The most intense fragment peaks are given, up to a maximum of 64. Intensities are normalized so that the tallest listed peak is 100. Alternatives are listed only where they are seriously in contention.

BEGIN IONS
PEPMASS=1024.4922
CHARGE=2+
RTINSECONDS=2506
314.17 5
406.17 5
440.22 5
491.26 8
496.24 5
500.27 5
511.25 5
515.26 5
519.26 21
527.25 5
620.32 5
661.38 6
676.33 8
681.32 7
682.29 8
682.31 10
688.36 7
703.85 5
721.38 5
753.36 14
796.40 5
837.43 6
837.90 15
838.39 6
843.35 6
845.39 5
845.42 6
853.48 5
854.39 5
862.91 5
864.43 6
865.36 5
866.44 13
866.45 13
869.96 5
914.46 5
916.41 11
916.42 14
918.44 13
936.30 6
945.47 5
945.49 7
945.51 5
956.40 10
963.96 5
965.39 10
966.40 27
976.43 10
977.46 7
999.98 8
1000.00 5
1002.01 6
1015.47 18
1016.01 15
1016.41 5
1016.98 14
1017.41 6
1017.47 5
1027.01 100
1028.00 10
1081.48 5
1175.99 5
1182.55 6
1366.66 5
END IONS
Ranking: {"NQYLYALTYNQGNAGTTR": 0.90}
Mods: none | Theoretical neutral mass: 2046.9759 Da | Precursor error: -3.0 ppm | Matched intensity: 18% | Cleavages seen: 7 of 17 | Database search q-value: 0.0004 | Order taken from the database: N1-Y3, T8-Y9, N10-Q11, G12-R18
Fragment assignments: y7 676.33, y9 918.44, y11 1182.55, y13 1366.66, b3 406.17, b4 519.26, b5 682.31, b6 753.36, b7 866.44, a4 491.26

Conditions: Organism(s): Phocaeicola dorei CL02T00C15. Experimental condition: strain: CL02T00C15; medium: SAB+ broth. Proteolytic enzyme: trypsin. Data acquired on timsTOF Pro.